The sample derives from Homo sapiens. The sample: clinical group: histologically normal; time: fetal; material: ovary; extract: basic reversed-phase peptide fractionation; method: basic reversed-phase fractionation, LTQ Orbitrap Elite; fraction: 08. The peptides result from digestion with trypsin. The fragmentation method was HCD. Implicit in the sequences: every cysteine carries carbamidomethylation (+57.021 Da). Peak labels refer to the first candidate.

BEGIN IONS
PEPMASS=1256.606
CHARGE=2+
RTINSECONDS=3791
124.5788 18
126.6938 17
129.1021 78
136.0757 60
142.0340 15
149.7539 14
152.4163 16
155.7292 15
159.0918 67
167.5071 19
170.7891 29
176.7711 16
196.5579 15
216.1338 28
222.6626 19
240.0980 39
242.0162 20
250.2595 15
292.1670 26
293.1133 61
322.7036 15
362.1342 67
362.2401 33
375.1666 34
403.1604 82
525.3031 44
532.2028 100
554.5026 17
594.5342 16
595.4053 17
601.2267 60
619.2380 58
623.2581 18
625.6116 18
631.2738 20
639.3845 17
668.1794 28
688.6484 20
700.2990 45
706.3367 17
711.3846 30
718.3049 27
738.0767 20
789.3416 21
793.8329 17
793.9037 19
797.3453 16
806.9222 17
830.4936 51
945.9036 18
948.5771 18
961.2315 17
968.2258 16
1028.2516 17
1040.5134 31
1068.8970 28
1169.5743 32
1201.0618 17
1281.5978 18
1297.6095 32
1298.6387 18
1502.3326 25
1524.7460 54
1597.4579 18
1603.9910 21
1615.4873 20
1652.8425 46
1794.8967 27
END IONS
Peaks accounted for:
129.1021: y1-H2O
136.0757: imm(Y)
159.0918: imm(W)
216.1338: y2-H2O
240.0980: b2
292.1670: internal YK
293.1133: internal YE
362.2401: y3
375.1666: a3
403.1604: b3
525.3031: y4
532.2028: b4
601.2267: b5-H2O
619.2380: b5
700.2990: b6-H2O
711.3846: y5
718.3049: b6
789.3416: b7
1040.5134: y8
1297.6095: y10
1524.7460: y12
1652.8425: y13
1794.8967: y15
Interpretation: (pyro)-QQYESVAAKNLQEAEEWYKSK, 99%
Mods: cyclisation to pyroglutamate on the N-terminus | Formula: C112H166N28O38 | Share of listed intensity explained: 54% | Cleavages seen: 13 of 20 | From protein: Vimentin (VIM, P08670) | Residues: 274-294 | Species: Homo sapiens | Precursor neutral mass: 2511.197 Da